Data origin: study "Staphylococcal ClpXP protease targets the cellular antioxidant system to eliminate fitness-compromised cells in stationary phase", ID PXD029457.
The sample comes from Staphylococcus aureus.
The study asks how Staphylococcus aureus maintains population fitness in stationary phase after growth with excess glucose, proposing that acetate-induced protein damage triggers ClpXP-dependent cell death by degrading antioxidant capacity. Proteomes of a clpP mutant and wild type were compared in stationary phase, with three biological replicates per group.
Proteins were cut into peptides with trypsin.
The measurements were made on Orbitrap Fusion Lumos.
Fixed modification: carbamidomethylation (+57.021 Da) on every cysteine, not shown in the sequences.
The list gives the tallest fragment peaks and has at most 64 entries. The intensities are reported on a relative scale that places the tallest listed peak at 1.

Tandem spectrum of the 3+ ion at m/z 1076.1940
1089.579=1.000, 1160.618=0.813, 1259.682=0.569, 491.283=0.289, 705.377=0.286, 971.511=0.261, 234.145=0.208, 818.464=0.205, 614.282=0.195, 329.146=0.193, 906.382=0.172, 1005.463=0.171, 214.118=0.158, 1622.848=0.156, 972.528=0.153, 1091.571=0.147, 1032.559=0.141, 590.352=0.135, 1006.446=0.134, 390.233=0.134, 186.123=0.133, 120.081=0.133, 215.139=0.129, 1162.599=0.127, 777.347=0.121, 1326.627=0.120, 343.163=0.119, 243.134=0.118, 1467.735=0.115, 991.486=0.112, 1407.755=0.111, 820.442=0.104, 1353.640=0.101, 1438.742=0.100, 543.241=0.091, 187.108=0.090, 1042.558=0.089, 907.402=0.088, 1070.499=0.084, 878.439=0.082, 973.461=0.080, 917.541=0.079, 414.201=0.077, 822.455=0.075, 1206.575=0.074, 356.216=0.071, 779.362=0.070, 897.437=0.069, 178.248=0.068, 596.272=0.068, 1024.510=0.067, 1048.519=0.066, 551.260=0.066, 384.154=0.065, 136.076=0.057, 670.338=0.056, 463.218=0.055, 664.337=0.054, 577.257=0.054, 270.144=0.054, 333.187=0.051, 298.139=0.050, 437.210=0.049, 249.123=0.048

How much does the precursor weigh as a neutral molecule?
From (m/z − 1.00728) × 3 we get 3225.560 Da.

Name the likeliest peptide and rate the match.
NVDVDAYEVGQEVSVDTFVAGDVIDVTGVSK, 99%

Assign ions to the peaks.
ion	m/z
Imm-F	120.081
Imm-Y	136.076
a2	186.123
y4-NH3^2	187.108
b2	214.118
y2	234.145
internal TF	249.123
b3	329.146
internal VAGD	343.163
y4	390.233
internal EVGQ	414.201
internal AYEV	463.218
y5	491.283
b5	543.241
y6	590.352
b6-H2O	596.272
b6	614.282
y7	705.377
b7	777.347
y8	818.464
b8	906.382
y9	917.541
b9	1005.463
y10	1032.559
y11	1089.579
y12	1160.618
y13	1259.682
y16	1622.848